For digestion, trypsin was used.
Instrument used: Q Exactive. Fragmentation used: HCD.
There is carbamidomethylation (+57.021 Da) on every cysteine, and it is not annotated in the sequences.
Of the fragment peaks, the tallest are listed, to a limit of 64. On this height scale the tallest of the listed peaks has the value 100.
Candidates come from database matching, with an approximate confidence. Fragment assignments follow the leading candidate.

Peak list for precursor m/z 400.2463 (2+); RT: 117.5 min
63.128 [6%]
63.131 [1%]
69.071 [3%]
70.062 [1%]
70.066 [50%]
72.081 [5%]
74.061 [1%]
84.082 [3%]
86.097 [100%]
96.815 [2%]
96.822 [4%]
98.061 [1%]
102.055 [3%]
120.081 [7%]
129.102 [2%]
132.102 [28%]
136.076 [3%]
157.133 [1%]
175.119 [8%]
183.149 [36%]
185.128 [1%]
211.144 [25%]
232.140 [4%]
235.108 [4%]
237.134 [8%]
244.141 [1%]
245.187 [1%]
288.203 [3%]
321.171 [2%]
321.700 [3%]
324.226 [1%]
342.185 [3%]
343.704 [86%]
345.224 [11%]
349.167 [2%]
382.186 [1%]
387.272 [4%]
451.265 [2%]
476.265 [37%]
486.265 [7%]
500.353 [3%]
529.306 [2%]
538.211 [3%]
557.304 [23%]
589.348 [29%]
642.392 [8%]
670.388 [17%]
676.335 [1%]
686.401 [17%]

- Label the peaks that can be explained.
  P immonium 70.066, L/I immonium 86.097, y1 175.119, a2 183.149, b2 211.144, y2 232.140, b3 324.226, int PLM 342.185, y6^2 343.704, y3 345.224, y4 476.265, y5 589.348, y6 686.401

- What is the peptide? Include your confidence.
  IPLMIGR, 0.99

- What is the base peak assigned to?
  For m/z 86.097, the assignment is L/I immonium: the immonium ion of leucine or isoleucine.

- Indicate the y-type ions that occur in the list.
  y1, y2, y3, y4, y5 and y6.